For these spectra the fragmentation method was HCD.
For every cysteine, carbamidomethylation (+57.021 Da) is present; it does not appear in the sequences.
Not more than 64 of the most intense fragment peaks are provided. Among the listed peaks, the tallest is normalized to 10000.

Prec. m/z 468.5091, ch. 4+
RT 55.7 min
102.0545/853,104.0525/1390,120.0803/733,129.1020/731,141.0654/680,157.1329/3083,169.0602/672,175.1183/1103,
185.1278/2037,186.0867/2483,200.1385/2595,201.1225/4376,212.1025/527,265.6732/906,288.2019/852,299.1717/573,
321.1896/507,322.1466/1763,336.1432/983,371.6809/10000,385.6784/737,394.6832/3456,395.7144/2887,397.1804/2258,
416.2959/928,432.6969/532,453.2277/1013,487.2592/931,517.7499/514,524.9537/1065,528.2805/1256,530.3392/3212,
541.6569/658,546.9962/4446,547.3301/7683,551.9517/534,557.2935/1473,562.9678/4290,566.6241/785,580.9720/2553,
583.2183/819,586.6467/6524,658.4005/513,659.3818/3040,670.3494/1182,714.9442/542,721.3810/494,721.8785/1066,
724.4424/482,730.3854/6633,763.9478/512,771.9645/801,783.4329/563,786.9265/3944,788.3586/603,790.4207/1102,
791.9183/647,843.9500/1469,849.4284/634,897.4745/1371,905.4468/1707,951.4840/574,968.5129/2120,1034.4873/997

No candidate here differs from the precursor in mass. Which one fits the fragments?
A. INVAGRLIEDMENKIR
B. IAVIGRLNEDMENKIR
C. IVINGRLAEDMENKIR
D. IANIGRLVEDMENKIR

D, sequence IANIGRLVEDMENKIR. A count of matched b and y ions gives 14 for A, 16 for B, 13 for C and 21 for D.

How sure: 99%
Ions assigned: 730.3854 is y12++, 586.6467 is y15+++, 562.9678 is y14+++, 786.9265 is y13++, 530.3392 is y4, 157.1329 is a2, 659.3818 is y5, 395.7144 is y6++, 200.1385 is y3-NH3++, 186.0867 is AN internal, 185.1278 is b2, 905.4468 is y7, 843.9500 is y14++, 104.0525 is immonium M, 175.1183 is y1, 790.4207 is y6, 721.8785 is y12-NH3++, 524.9537 is y13+++, 453.2277 is y7++, 1034.4873 is y8, 487.2592 is y12+++, 416.2959 is y3, 265.6732 is y4++, 102.0545 is immonium E, 288.2019 is y2, 299.1717 is b3, 517.7499 is y8++, 321.1896 is y5-H2O++, 721.3810 is y12-H2O++